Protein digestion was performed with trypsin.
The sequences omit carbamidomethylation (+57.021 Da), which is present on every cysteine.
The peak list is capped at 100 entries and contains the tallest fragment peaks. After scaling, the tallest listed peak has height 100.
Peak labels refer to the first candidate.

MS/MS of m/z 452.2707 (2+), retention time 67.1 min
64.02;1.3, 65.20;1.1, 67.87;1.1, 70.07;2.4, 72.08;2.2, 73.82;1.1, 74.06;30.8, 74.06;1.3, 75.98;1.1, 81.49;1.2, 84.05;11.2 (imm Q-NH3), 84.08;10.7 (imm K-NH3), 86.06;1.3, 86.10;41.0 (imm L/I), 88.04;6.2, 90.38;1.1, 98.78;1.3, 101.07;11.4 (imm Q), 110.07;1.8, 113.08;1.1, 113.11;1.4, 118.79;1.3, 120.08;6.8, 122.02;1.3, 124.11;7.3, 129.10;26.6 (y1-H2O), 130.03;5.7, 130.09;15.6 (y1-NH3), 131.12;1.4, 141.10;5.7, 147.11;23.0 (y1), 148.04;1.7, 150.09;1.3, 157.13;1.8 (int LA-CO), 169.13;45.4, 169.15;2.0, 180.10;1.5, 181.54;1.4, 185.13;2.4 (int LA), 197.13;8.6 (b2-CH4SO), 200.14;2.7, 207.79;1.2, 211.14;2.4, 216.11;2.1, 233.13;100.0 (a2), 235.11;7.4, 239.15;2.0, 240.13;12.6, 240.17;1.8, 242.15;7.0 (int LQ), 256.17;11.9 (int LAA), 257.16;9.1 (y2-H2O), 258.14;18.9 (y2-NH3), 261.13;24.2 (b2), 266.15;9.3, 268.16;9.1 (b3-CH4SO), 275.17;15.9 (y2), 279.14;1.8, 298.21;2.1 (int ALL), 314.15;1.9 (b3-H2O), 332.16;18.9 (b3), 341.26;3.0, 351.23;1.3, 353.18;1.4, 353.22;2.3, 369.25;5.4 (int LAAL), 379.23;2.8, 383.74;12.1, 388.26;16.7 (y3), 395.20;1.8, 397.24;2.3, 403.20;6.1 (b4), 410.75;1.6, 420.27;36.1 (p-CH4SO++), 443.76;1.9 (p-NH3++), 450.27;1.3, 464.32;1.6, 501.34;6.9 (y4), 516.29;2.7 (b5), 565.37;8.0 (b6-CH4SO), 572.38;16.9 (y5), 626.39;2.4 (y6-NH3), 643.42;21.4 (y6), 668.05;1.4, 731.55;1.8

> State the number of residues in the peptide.
8 residues.

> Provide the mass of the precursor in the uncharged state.
Evaluating 2 × (m/z − 1.00728) gives 902.527 Da.

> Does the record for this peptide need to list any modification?
Yes; oxidation on M1.

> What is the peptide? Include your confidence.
{"M(ox)LAALLQK": 0.99}

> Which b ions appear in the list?
b2, b3, b4 and b5.

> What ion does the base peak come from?
m/z 233.13 is labelled a2, which refers to the first 2 residues (ML), charge 1+, minus CO.

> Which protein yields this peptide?
Non-peptidase homolog YmxG (ymxG, O25371, Helicobacter pylori), residues 143 to 150.